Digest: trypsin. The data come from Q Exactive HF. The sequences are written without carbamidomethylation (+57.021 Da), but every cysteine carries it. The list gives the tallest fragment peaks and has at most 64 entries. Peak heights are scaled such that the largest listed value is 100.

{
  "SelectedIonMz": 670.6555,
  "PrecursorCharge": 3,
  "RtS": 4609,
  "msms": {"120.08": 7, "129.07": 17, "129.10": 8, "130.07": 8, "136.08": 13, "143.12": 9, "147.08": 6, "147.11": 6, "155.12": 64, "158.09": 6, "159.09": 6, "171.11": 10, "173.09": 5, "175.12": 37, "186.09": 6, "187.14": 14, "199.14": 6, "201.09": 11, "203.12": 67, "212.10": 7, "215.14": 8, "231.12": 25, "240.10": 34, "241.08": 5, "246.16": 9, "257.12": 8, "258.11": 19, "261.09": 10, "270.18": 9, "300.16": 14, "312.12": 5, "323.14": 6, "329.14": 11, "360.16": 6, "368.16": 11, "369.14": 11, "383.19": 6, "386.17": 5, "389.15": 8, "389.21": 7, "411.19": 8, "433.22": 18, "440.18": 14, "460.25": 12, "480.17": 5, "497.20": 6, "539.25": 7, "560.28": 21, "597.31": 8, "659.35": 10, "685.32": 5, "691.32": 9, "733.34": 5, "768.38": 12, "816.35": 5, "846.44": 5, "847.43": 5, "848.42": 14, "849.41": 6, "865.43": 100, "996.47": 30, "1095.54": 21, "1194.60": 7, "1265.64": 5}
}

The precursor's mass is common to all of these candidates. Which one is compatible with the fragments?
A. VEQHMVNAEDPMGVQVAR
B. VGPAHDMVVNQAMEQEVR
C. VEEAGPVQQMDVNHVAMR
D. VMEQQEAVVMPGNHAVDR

Answer: D

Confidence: near certain, 99%
Assignments:
ion	m/z
y1	175.12
y3	389.21
y4	460.25
y5	597.31
y7	768.38
y8	865.43
y8++	433.22
y9	996.47
y10	1095.54
y11	1194.60
y12	1265.64
b2	231.12
b3	360.16
b7	816.35
y1-NH3	158.09
a2	203.12
AV-CO internal	143.12
AV internal	171.11
EA-CO internal	173.09
VV internal	199.14
EA internal	201.09
EQ-H2O internal	240.10
QQ internal	257.12
EQ internal	258.11
ME internal	261.09
AVV internal	270.18
EAV internal	300.16
NHA internal	323.14
QEA internal	329.14
EQQ-H2O internal	368.16
EQQ internal	386.17
MEQ internal	389.15